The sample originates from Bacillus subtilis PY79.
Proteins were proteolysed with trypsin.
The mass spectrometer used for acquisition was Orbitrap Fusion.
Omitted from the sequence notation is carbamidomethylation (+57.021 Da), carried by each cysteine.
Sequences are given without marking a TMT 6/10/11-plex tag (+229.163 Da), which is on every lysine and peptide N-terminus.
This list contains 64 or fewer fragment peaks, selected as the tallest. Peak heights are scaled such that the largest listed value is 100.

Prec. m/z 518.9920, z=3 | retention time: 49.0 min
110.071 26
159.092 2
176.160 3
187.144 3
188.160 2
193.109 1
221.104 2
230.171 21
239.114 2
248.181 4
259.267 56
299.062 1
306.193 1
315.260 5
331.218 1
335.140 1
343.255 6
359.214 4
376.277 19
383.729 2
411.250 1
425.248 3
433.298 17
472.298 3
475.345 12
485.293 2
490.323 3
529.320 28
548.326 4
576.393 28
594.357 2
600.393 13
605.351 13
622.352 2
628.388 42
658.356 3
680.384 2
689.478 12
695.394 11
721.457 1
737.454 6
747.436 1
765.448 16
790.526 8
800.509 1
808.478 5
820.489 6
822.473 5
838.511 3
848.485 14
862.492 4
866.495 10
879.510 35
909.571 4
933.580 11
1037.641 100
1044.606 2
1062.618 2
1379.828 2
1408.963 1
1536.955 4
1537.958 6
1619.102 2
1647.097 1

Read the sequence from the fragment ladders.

Converting the precursor at m/z 518.9920 (3+) to neutral mass gives 1553.954 Da.

Here is the y series, read from the C-terminus and starting from water plus a proton (19.018):
y1 376.277: +357.259 = K(+229.16)
y2 475.345: +99.068 = V
y3 576.393: +101.048 = T
y4 689.478: +113.085 = L/I
y5 790.526: +101.048 = T
From: last y ion; to: whole peptide (MH+); difference: 764.44 = unidentified residues

Series: b; read from: N-terminus; start: a proton (1.007):
b1 359.214: +358.207 = E with the terminal +229.16
b2 472.298: +113.084 = L/I
b3 529.320: +57.022 = G
b4 628.388: +99.068 = V
b5 765.448: +137.060 = H
b6 866.495: +101.047 = T

The match is the peptide ELGVHTITVK. Its calculated mass is 1553.955 Da. Note that the steps do not separate L from I.

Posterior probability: 0.99
Identified fragments: b4 at 628.388, y3 at 576.393, b3 at 529.320, imm(H) at 110.071, intact tag at 230.171, y1 at 376.277, b5 at 765.448, b6-18 at 848.485, a4 at 600.393, y4 at 689.478, y2 at 475.345, b6 at 866.495, y5 at 790.526, a5 at 737.454, y6-18 at 909.571, b1 at 359.214, b2 at 472.298, b8-18 at 1062.618, a1 at 331.218, b5-18 at 747.436